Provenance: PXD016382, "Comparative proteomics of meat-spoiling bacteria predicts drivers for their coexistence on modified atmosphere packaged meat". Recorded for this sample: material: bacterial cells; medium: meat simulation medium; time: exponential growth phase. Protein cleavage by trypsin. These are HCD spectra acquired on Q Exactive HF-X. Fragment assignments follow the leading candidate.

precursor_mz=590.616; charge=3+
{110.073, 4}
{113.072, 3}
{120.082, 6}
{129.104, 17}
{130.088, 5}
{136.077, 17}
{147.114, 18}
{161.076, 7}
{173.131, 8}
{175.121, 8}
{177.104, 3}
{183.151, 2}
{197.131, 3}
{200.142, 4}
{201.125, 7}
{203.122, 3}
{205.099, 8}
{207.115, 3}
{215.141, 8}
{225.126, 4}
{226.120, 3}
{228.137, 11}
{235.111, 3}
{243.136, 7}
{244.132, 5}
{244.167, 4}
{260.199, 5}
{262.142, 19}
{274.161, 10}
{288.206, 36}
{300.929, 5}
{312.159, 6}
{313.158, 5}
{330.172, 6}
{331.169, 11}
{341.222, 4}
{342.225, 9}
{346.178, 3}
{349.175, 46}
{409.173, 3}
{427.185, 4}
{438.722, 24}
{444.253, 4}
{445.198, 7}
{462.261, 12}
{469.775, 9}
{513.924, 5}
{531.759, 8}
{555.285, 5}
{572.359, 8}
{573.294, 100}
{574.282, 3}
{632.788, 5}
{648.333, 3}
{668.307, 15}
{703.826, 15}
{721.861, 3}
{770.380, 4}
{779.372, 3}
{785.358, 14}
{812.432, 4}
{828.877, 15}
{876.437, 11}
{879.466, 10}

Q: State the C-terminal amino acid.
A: Arginine [R].

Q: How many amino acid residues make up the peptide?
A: Residue count: 16.

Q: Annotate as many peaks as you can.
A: y7^2 (438.722), Y immonium (136.077), y12^2 (668.307), y15^2 (828.877), y13^2 (703.826), y14^2 (785.358), y3 (462.261), y7 (876.437), y1 (175.121), a2 (173.131), y9^2 (531.759), b2 (201.125), y11^2 (632.788), y3-H2O (444.253), y5 (648.333), b3-H2O (346.178), b8 (779.372)

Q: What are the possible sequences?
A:
1. ISYAASDADLDEGMRR (0.99)

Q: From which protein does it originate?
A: Aminotransferase (KII88_00870, A0AB35FWW1, Leuconostoc gelidum), residues 366 to 381; it is shared, with other genes numbering 2.